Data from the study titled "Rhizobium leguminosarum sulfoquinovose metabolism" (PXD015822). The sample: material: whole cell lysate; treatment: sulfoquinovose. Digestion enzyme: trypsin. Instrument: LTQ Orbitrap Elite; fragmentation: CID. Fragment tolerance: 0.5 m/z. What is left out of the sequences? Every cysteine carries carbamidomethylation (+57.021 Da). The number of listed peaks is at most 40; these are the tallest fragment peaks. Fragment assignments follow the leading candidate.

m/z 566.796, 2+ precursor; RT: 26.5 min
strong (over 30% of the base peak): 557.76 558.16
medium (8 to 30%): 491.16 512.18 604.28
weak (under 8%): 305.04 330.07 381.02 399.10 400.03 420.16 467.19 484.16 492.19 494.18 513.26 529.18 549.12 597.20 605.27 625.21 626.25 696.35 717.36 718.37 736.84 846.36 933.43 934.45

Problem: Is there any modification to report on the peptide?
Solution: The answer is no.

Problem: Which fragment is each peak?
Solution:
305.04 y3
399.10 b4-NH3
400.03 b4-NH3 isotope
420.16 y4
491.16 y5
492.19 y5 isotope
512.18 b5-NH3
513.26 b5-NH3 isotope
529.18 b5
557.76 p-H2O++
604.28 y6
605.27 y6 isotope
625.21 b6-NH3
626.25 b6-NH3 isotope
717.36 y7
718.37 y7 isotope
933.43 y9
934.45 y9 isotope

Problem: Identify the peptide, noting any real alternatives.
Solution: QASEIIADSAK
ID confidence: firm, 99%
Not ruled out: none close

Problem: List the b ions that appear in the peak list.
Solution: b5.